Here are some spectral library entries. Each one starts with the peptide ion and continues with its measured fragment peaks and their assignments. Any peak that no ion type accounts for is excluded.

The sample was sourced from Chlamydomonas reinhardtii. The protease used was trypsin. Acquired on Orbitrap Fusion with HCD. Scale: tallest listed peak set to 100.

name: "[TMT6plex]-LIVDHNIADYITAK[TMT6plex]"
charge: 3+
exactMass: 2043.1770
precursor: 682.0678
ms2:
  110.071: 17  # Imm-H
  136.075: 13  # Imm-Y
  230.171: 29  # whole tag
  376.276: 52  # y1
  404.253: 34  # b5++
  447.313: 19  # y2
  461.273: 100  # b6++
  517.817: 26  # b7++
  548.361: 49  # y3
  553.330: 13  # b8++
  610.847: 61  # b9++
  661.449: 25  # y4
  670.445: 36  # b4
  807.481: 11  # b5
  824.509: 16  # y5
  939.542: 24  # y6
  1010.573: 25  # y7
Estimated confidence: 0.99